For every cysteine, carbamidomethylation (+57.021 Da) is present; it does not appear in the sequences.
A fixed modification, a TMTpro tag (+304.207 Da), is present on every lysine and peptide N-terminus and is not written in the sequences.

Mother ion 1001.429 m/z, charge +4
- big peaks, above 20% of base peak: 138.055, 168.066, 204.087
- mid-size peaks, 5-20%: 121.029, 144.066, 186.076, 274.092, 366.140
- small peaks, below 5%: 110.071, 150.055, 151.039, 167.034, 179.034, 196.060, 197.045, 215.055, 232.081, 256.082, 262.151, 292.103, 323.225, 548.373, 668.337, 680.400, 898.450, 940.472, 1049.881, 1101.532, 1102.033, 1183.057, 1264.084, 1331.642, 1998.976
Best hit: FEN(+2204.77)QTGFPPPDSR via the M+2 peak
Reliability: strong
Close rivals: none close
Formula: C158[13C]7H255N25[15N]2O86 | Theoretical neutral mass: 3999.6586 Da | Cleavages seen: 3 of 12 | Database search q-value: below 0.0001 | From protein: Versican core protein (VCAN, P13611) | Location: 328-340 | Organism: Homo sapiens | Measured neutral mass: 4001.687 Da (M+2 peak) | Order not fixed by the main ion series: F1-N3, Q4-F7, P8-D11, S12-R13
Peak annotations: 138.055 -> ox HexNAc fragment, 144.066 -> ox HexNAc fragment, 168.066 -> ox HexNAc-2H2O, 186.076 -> ox HexNAc-H2O, 204.087 -> ox HexNAc, 262.151 -> y2, 274.092 -> ox NeuAc-H2O, 292.103 -> ox NeuAc, 366.140 -> ox HexHexNAc, 668.337 -> y6, 898.450 -> Y0^2+, 1101.532 -> y10, 1998.976 -> Y1

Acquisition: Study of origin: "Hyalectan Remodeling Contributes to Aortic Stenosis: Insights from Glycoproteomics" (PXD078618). Taxonomy: Homo sapiens. The peptides result from digestion with trypsin. For these measurements the instrument was Orbitrap Ascend and fragmentation was done by HCD.